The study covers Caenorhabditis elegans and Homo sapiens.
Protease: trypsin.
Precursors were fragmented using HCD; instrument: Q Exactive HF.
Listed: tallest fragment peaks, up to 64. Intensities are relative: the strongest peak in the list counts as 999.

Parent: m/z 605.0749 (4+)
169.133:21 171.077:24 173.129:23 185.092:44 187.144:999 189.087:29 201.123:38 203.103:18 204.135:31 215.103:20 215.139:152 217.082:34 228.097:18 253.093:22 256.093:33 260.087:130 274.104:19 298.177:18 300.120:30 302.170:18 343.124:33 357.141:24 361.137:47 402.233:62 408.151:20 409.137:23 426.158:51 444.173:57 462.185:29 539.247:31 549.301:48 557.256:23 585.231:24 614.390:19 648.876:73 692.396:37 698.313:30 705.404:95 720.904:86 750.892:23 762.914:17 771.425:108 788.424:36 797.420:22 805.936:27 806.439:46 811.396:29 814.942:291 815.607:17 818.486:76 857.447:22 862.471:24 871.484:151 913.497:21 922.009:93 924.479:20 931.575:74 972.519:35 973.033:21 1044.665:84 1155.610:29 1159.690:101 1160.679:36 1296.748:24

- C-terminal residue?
  Lysine, K.

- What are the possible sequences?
  TISGDTTLSTGSHDLLIRFPTGK - high

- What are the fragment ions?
  204.135 -> y2, 402.233 -> y4, 549.301 -> y5, 705.404 -> y6, 818.486 -> y7, 931.575 -> y8, 1044.665 -> y9, 1159.690 -> y10, 1296.748 -> y11, 648.876 -> y11^2, 692.396 -> y12^2, 720.904 -> y13^2, 771.425 -> y14^2, 814.942 -> y15^2, 871.484 -> y16^2, 922.009 -> y17^2, 972.519 -> y18^2, 215.139 -> b2, 302.170 -> b3, 762.914 -> y14-NH3^2, 805.936 -> y15-H2O^2, 806.439 -> y15-NH3^2, 862.471 -> y16-H2O^2, 913.497 -> y17-NH3^2, 557.256 -> b6-H2O, 187.144 -> a2, 171.077 -> int. ST-H2O, 173.129 -> int. IS-CO, 185.092 -> int. TT-H2O, 189.087 -> int. ST, 201.123 -> int. IS, 203.103 -> int. TT, 217.082 -> int. DT, 253.093 -> int. HD, 256.093 -> int. GDT-H2O, 260.087 -> int. SGD, 274.104 -> int. GDT, 361.137 -> int. SGDT

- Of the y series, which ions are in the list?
  y2, y4, y5, y6, y7, y8, y9, y10, y11, y12, y13, y14, y15, y16, y17 and y18.

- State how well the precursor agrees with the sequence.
  The m/z calculates to 605.0722, so the error is +4.4 ppm.

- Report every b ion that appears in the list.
  b2 and b3.

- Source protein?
  UBX domain-containing protein (CELE_H40L08.1, O45628, Caenorhabditis elegans), residues 338 to 360.